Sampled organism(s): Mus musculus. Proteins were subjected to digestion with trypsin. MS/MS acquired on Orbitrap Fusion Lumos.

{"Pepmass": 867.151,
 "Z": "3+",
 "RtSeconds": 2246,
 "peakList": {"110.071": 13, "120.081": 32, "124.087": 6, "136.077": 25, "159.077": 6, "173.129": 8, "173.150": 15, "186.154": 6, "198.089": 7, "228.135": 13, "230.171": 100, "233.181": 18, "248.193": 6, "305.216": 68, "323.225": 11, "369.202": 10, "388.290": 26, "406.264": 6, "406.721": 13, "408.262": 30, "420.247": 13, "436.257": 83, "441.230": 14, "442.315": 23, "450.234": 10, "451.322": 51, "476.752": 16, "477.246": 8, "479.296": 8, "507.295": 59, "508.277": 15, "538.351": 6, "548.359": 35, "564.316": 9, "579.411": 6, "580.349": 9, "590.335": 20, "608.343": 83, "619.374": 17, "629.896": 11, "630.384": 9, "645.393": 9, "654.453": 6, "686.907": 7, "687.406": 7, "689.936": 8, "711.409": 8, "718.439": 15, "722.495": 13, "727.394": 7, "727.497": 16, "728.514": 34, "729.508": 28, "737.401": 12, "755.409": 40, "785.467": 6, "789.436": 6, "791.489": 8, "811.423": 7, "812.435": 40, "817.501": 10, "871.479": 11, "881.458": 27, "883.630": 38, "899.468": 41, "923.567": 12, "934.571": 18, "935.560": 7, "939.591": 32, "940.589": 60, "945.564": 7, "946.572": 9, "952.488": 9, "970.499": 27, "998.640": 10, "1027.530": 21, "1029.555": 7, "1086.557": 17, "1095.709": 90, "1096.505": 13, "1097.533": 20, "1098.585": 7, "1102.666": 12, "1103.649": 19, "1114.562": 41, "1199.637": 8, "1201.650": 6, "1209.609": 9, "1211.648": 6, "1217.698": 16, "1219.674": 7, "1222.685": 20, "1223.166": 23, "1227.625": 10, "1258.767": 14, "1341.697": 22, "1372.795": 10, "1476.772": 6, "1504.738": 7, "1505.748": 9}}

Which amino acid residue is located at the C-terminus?
Lysine [K].

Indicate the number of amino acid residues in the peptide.
Its length is 16 residues.

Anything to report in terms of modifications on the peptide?
Yes. Present: a TMTpro tag on the N-terminus, a TMTpro tag on K15 and a TMTpro tag on K16.

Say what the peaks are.
451.322 y1 +K[+304.2071]
883.630 y2 +K[+304.2071]
442.315 y2^2+
998.640 y3 +D
1095.709 y4 +P
548.359 y4^2+
1258.767 y5 +Y
629.896 y5^2+
1372.795 y6 +N
686.907 y6^2+
436.257 b1 +[+304.2071]-M
507.295 b2 +A
608.343 b3 +T
755.409 b4 +F
812.435 b5 +G
899.468 b6 +S
970.499 b7 +A
1027.530 b8 +G
1114.562 b9 +S
1227.625 b10 +I
1341.697 b11 +N
1504.738 b12 +Y
590.335 b3-18
737.401 b4-18
881.458 b6-18
952.488 b7-18
1209.609 b10-18
408.262 a1
479.296 a2
580.349 a3
1086.557 a9
159.077 internal SA
228.135 internal IN
645.393 internal PDK[+304.2071]
120.081 imm F
136.077 imm Y
305.216 cleaved tag
687.406 y6^2+ 13C
1505.748 b12 13C

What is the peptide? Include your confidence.
[+304.2071]-MATFGSAGSINYPDK[+304.2071]K[+304.2071]
Conf.: 99%